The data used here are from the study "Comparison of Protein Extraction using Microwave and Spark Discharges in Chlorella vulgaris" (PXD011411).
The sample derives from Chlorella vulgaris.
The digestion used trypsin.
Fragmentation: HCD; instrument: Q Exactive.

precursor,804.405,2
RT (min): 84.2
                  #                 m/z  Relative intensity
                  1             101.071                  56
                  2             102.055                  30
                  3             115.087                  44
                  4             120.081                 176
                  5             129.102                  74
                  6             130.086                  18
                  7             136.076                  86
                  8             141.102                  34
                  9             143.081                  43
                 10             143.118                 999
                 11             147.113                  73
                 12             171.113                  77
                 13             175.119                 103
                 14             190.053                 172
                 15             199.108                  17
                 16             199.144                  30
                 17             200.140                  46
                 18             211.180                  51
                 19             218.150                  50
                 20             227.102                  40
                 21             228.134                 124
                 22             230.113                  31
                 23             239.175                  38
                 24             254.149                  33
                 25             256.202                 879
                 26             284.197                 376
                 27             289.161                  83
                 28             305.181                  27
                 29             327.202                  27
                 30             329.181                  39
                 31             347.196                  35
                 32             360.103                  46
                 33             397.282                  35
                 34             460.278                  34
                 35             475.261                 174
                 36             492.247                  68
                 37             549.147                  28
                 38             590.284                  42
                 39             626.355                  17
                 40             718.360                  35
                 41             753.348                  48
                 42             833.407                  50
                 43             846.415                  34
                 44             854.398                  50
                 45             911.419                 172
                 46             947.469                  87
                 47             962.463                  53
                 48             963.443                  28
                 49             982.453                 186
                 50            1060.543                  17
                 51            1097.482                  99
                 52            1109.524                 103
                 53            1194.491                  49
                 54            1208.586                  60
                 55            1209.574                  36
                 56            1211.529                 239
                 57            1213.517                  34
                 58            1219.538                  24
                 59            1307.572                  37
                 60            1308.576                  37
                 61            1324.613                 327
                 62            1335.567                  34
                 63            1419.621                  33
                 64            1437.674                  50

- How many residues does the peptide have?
  14 amino acid residues.

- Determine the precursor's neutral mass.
  The neutral mass is 1606.795 Da, from (m/z − 1.00728) × 2.

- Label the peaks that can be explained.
  imm. Q 101.071
imm. Y 136.076
a1 143.118
b1 171.113
y1 175.119
int LN-28 200.140
int LN 228.134
int AGT 230.113
a2 256.202
b2 284.197
b3 397.282
y4 475.261
y5 590.284
b5 626.355
y6 753.348
y7 854.398
y8 911.419
y9 982.453
y10 1097.482
y11-17 1194.491
y11 1211.529
y12-17 1307.572
y12-17 M+1 1308.576
y12 1324.613
y13 1437.674

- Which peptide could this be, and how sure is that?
  1. [Carbamidomethyl]-LLLNDAGTYDQATR (good)

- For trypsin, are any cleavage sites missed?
  It has none.

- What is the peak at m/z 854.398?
  That peak, m/z 854.398, is y7: the last 7 residues (TYDQATR), charge 1+.

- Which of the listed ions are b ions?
  b1, b2, b3 and b5.

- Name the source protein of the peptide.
  Plant heme peroxidase family profile domain-containing protein (D9Q98_007568, A0A9D4YW02), residues 116 to 129.